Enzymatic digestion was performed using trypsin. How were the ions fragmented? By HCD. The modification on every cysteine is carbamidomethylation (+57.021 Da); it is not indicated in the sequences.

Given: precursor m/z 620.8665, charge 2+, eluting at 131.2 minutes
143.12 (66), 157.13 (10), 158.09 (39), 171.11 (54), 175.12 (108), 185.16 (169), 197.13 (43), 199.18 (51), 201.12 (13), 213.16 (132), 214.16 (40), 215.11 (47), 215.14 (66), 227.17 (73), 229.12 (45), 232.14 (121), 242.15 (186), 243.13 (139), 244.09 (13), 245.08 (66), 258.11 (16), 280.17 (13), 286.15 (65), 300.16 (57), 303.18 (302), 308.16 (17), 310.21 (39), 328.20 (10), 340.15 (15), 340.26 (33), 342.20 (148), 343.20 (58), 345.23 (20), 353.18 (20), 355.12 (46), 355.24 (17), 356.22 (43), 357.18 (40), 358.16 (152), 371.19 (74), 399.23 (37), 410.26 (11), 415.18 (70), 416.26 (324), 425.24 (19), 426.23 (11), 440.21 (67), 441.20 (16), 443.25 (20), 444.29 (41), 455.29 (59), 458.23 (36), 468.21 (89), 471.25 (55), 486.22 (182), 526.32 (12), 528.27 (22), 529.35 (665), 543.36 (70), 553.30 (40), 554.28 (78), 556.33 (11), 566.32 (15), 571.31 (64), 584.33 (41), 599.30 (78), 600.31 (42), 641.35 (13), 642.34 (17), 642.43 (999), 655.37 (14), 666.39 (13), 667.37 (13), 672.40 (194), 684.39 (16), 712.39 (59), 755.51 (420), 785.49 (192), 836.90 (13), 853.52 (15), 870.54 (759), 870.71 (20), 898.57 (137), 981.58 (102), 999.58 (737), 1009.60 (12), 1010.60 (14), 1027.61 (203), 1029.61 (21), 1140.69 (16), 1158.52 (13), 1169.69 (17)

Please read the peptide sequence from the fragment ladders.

The precursor ion at m/z 620.8665 carries charge 2+, so its neutral mass is 1239.718 Da.

y series, read from the C-terminus, beginning at water plus a proton (19.018):
y1 175.12: +156.10 = R
y2 232.14: +57.02 = G
y3 303.18: +71.04 = A
y4 416.26: +113.08 = L/I
y5 529.35: +113.09 = L/I
y6 642.43: +113.08 = L/I
y7 755.51: +113.08 = L/I
y8 870.54: +115.03 = D
y9 999.58: +129.04 = E
y11 1169.69: +170.11 = maybe A + V, or G + L/I; order not shown
Subtracting the last y ion from MH+: 71.04 = A

b ladder, read from the N-terminal end, beginning with a proton (1.007):
b(n) 242.15: +241.14 = maybe L/I + Q; order not shown
b(n) 371.19: +129.04 = E
b(n) 486.22: +115.03 = D
b(n) 599.30: +113.08 = L/I
b(n) 712.39: +113.09 = L/I

Sequence with mass gaps: A[170.11]EDLLLLAGR. Read L as L or I.

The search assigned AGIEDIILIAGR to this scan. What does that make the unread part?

The gap of 170.11 is GI, calculated 170.106.
The whole peptide comes to 1239.719 Da, against 1239.718 measured.

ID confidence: confident, 99%
Marked peaks:
int GI-CO 143.12
y1-NH3 158.09
int GI 171.11
y1 175.12
int II-CO 199.18
int DI-CO 201.12
a3 214.16
y2-NH3 215.11
int IE-CO 215.14
int II 227.17
int DI 229.12
y2 232.14
b3 242.15
int IE 243.13
int ED 245.08
y3-NH3 286.15
int GIE 300.16
y3 303.18
int IED-H2O 340.15
int IIL 340.26
b4-H2O 353.18
int LIAG 355.24
int IED 358.16
b4 371.19
y4-NH3 399.23
int GIED 415.18
y4 416.26
a5 458.23
b5-H2O 468.21
int IEDI 471.25
b5 486.22
y5 529.35
a6 571.31
b6 599.30
y6 642.43
a7 684.39
b7 712.39
y7 755.51
y8-NH3 853.52
y8 870.54
y9-H2O 981.58
y9 999.58
y11 1169.69
Looks chimeric with: VLELIEVVGLR, 2+, precursor 620.39. Ions: b2 213.16, b3 342.20, y3 345.23, y4 444.29, b4 455.29, y5 543.36, y6 672.40, y7 785.49, y8 898.57, y9 1027.61